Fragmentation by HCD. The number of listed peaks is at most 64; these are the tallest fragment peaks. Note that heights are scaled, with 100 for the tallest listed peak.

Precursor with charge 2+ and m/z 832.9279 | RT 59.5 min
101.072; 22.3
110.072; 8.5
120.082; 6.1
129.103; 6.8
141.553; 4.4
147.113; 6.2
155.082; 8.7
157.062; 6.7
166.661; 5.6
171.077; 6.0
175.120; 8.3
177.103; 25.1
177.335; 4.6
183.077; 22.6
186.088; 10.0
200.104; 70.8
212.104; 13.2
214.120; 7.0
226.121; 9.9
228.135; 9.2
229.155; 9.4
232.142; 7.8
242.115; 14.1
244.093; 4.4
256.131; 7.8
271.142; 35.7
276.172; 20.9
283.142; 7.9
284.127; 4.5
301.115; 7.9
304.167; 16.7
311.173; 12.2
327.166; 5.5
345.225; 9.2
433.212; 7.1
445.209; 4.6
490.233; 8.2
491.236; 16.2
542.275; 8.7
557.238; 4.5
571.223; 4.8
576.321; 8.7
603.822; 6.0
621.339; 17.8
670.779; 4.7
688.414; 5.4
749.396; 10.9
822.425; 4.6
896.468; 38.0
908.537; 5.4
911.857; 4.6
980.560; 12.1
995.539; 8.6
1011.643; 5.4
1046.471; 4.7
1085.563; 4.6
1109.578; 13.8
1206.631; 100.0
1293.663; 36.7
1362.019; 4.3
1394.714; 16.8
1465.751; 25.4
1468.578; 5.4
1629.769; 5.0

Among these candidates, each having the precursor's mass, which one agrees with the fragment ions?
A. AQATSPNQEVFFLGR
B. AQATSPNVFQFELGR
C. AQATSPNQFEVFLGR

Answer: B

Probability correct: 99%
Interpreted peaks: 101.072 imm Q, 120.082 imm F, 175.120 y1, 183.077 b2-NH3, 200.104 b2, 212.104 PN internal, 214.120 NV internal, 232.142 y2, 271.142 b3, 311.173 PNV internal, 345.225 y3, 603.822 y10++, 621.339 y5, 749.396 y6, 896.468 y7, 995.539 y8, 1109.578 y9, 1206.631 y10, 1293.663 y11, 1394.714 y12, 1465.751 y13